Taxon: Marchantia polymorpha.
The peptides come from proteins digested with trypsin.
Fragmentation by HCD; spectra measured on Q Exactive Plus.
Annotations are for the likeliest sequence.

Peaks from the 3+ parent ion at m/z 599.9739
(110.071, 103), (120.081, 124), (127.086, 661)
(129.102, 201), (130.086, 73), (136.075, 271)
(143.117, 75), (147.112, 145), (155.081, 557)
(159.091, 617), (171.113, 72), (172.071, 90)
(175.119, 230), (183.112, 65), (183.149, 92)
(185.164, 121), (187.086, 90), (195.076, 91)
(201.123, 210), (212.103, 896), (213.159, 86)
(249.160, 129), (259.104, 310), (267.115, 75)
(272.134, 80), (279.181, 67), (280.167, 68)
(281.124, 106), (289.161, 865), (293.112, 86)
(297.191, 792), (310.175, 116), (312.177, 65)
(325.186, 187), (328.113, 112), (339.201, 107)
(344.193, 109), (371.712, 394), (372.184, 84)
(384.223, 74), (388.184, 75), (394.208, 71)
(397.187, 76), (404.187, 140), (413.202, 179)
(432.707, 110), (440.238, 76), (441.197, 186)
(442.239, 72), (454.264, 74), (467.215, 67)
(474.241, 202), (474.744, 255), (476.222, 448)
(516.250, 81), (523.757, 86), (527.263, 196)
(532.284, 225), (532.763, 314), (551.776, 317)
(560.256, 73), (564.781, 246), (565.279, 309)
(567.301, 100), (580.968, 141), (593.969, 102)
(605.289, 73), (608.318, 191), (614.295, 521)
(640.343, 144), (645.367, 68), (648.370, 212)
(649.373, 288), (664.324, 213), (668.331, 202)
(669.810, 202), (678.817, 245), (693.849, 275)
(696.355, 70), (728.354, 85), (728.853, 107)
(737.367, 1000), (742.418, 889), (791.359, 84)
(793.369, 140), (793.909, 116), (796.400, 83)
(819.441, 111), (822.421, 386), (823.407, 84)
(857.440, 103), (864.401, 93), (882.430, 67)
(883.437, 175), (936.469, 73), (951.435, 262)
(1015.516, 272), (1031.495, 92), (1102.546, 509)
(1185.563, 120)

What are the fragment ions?
127.086 [a2], 143.117 [internal-GL-CO], 155.081 [b2], 171.113 [internal-GL], 172.071 [internal-GN], 175.119 [y1], 183.112 [internal-LS-H2O], 201.123 [internal-LS], 212.103 [b3], 259.104 [internal-SGN], 272.134 [y2-NH3], 289.161 [y2], 297.191 [a4], 325.186 [b4], 371.712 [y6++], 372.184 [internal-LSGN], 394.208 [b5-H2O], 404.187 [y3], 454.264 [internal-DPLK], 532.284 [y4], 551.776 [y10++], 580.968 [y17+++], 593.969 [precursor-H2O+++], 608.318 [y11++], 645.367 [y5], 693.849 [y13++], 728.354 [y14-H2O++], 728.853 [y14-NH3++], 737.367 [y14++], 742.418 [y6], 793.909 [y15++], 822.421 [y16++], 857.440 [y7], 1015.516 [y9], 1102.546 [y10]

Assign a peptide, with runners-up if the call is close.
* GPGLSGNISGTDPLKDNR (0.99)